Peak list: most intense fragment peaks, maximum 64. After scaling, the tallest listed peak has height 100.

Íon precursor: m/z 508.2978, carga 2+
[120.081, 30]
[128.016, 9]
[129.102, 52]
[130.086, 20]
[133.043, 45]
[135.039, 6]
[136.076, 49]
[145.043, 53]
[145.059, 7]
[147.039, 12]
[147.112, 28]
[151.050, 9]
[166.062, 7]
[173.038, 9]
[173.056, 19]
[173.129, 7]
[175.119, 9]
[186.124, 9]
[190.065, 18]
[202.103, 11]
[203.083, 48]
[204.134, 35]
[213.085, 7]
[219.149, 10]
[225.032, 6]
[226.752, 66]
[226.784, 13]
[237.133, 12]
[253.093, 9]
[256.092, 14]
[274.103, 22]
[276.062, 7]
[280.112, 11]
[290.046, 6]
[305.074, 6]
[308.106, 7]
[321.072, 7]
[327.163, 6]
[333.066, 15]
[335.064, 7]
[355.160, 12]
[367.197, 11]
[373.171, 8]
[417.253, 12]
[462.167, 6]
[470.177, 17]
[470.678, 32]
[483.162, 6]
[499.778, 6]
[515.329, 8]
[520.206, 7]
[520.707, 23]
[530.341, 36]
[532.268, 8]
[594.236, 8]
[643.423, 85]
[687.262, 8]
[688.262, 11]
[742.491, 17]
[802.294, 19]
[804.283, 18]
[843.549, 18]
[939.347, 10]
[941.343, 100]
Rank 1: [+43.0058]-ETVLLNRK
Estimated probability: 80%
Competing matches: something else (confidence 20%)
Measured neutral mass: 1014.581 Da
Fragment matches: y(1) 147.112 | y(3) 417.253 | y(4) 530.341 | y(5) 643.423 | y(6) 742.491 | b(1) 173.056 | b(2) 274.103 | b(3) 373.171 | y(1)-H2O 129.102 | y(1)-NH3 130.086 | b(2)-H2O 256.092 | b(3)-H2O 355.160 | a(1) 145.059 | prec-NH3 2+ 499.778

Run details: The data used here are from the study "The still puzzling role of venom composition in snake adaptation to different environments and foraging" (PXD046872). Sample conditions: material: venom (pooled per species); extract: in-solution tryptic digest (FASP); setting: wild-caught, Amazon rainforest. Digestion of the proteins employed trypsin. What were the spectra measured on? Orbitrap Exploris 480.